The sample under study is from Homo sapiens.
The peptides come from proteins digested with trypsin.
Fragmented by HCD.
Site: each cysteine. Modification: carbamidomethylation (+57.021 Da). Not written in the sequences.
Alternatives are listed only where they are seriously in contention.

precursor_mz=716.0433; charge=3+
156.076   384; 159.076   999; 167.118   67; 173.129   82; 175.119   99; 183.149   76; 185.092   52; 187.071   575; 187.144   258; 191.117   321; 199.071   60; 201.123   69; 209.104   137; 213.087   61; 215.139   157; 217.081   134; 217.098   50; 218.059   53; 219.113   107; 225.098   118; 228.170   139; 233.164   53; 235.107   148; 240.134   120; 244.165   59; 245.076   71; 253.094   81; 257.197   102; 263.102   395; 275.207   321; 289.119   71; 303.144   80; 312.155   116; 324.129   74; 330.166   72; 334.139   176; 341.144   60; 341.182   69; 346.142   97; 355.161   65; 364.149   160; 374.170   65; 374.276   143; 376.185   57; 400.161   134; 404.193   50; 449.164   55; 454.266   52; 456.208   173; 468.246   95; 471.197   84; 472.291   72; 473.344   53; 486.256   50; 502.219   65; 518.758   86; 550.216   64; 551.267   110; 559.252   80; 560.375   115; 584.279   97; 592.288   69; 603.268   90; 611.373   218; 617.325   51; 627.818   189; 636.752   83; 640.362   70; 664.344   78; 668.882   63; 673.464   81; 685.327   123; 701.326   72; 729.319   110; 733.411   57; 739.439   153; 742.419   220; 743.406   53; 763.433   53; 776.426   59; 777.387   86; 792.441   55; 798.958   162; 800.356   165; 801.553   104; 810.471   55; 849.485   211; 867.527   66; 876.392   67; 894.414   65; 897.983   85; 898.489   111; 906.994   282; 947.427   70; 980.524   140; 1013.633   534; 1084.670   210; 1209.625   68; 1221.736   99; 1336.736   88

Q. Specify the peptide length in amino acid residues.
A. A total of 19 residues.

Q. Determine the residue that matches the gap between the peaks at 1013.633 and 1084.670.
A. With a residue mass of 71.037, alanine (A) matches the gap of 71.037.

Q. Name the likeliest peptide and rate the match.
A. DAFDTLFDHAPDKLSVVKK (near certain)

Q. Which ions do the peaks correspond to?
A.
m/z 159.076: a2
m/z 173.129: int LS-CO
m/z 185.092: int PD-CO
m/z 187.071: b2
m/z 187.144: int TL-CO
m/z 191.117: int AF-CO
m/z 199.071: int DT-H2O
m/z 201.123: int LS
m/z 209.104: int HA
m/z 213.087: int PD
m/z 215.139: int TL
m/z 217.081: int DT
m/z 219.113: int AF
m/z 225.098: int DH-CO
m/z 228.170: int VK
m/z 235.107: int FD-CO
m/z 253.094: int DH
m/z 257.197: y2-H2O
m/z 263.102: int FD
m/z 275.207: y2
m/z 312.155: int DTL-H2O
m/z 324.129: int DHA
m/z 330.166: int DTL
m/z 334.139: b3
m/z 341.182: int PDK
m/z 346.142: int FDT-H2O
m/z 364.149: int FDT
m/z 374.276: y3
m/z 376.185: int LFD
m/z 400.161: int FDH
m/z 449.164: b4
m/z 454.266: int PDKL
m/z 471.197: int FDHA
m/z 473.344: y4
m/z 550.216: b5
m/z 560.375: y5
m/z 611.373: y11++
m/z 640.362: int PDKLSV
m/z 668.882: y12++
m/z 673.464: y6
m/z 733.411: y13-H2O++
m/z 742.419: y13++
m/z 798.958: y14++
m/z 801.553: y7
m/z 849.485: y15++
m/z 897.983: y16-H2O++
m/z 898.489: y16-NH3++
m/z 906.994: y16++
m/z 980.524: y17++
m/z 1013.633: y9
m/z 1084.670: y10
m/z 1221.736: y11

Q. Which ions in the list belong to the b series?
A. b2, b3, b4 and b5.

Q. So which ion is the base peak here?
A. m/z 159.076 is due to a2, that is, the first 2 residues (DA), charge 1+, minus CO.

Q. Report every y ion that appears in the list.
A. y2, y3, y4, y5, y6, y7, y9, y10, y11, y12, y13, y14, y15, y16 and y17.